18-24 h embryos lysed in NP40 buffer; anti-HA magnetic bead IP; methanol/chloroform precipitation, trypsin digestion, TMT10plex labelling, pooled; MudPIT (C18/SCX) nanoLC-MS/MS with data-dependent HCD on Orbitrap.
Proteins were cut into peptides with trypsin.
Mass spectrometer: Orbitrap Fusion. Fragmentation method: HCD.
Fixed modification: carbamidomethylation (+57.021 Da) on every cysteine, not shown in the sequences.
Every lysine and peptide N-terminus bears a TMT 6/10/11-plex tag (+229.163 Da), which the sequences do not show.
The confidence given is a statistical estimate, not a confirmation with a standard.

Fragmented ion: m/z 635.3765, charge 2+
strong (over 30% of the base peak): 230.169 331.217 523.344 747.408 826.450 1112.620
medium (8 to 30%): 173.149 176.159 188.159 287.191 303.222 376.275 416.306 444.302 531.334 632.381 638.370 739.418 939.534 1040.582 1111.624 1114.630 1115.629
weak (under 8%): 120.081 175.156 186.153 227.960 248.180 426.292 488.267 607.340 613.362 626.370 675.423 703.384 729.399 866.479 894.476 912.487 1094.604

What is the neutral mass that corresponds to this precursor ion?
Neutral mass: 1268.738 Da; formula: (m/z − 1.00728) × 2.

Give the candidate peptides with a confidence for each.
TISTDFK
Est. probability: 0.99

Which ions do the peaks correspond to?
ion	m/z
y1	376.275
y2	523.344
y3	638.370
y4	739.418
y5	826.450
y6	939.534
b1	331.217
b2	444.302
b3	531.334
b4	632.381
b5	747.408
b6	894.476
b2-H2O	426.292
b5-H2O	729.399
a1	303.222
a2	416.306
a6	866.479
p-H2O^2+	626.370
imm(F)	120.081
tag ion	230.169

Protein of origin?
Proteasome subunit beta type-3 (Prosbeta3, Q9XYN7), residues 34 to 40.